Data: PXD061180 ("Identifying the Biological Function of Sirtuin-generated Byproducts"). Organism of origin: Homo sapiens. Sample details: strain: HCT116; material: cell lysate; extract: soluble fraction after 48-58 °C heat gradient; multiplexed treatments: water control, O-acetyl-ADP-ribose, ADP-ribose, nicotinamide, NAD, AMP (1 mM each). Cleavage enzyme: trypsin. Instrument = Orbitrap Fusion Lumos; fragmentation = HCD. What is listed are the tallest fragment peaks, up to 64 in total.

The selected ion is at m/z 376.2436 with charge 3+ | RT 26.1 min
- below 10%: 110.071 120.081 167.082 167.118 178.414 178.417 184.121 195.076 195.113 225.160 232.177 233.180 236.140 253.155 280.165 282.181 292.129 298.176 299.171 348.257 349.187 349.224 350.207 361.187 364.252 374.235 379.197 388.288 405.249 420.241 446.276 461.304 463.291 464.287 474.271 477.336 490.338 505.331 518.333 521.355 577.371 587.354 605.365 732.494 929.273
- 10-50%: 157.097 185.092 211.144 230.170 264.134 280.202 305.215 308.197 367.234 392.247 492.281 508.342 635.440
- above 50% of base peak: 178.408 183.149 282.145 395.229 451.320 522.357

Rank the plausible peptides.
1. SPPIPLAK(+304.21), very high, 99%

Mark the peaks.
  451.320 y1
  522.357 y2
  282.145 b3
  395.229 b4
  183.149 int(PI-CO)
  157.097 a2
  308.197 int(PPI)
  264.134 b3-H2O
  367.234 a4
  185.092 b2
  492.281 b5
  305.215 whole tag
  211.144 int(PI)
  635.440 y3
  505.331 y2-NH3
  195.113 int(PP)
  474.271 b5-H2O
  167.082 b2-H2O
  405.249 int(PPIP)
  464.287 a5
  732.494 y4
  577.371 a6
  605.365 b6
  167.118 int(PP-CO)
  518.333 int(PPIPL)
  587.354 b6-H2O
  282.181 int(PLA)

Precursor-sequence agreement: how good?
Calculation gives m/z 376.2434, hence an error of +0.7 ppm.

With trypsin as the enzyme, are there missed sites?
There are none.

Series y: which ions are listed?
y1, y2, y3 and y4.